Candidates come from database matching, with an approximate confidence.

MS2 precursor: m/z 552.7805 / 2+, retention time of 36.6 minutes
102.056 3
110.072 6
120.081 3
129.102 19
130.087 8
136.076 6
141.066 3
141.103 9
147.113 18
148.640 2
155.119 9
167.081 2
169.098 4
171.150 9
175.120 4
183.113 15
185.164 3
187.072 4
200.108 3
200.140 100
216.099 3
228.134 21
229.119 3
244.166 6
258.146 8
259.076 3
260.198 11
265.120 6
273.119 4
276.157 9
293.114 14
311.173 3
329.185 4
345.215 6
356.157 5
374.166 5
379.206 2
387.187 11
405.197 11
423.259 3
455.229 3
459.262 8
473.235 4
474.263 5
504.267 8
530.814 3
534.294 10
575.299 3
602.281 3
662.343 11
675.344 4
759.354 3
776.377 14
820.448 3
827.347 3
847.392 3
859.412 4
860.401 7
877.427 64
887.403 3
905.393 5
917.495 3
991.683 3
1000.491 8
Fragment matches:
| m/z | ion |
|---|---|
| 147.113 | y1 +K |
| 276.157 | y2 +E |
| 405.197 | y3 +E |
| 504.267 | y4 +V |
| 575.299 | y5 +A |
| 662.343 | y6 +S |
| 776.377 | y7 +N |
| 877.427 | y8 +T |
| 228.134 | b2 +NI |
| 329.185 | b3 +T |
| 129.102 | y1-H2O |
| 130.087 | y1-NH3 |
| 258.146 | y2-H2O |
| 387.187 | y3-H2O |
| 759.354 | y7-NH3 |
| 859.412 | y8-H2O |
| 860.401 | y8-NH3 |
| 311.173 | b3-H2O |
| 200.140 | a2 |
| 216.099 | TN internal |
| 229.119 | VE internal |
| 273.119 | NSA internal |
| 374.166 | TNSA internal |
| 102.056 | Imm-E |
Putative IDs:
* NITNSAVEEK	99%
Mods: none; Formula: C45H77N13O19; Calculated monoisotopic mass: 1103.5459 Da; Mass error: +0.5 ppm; Share of listed intensity explained: 62%

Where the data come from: The digest was prepared with trypsin. Fragmentation: HCD.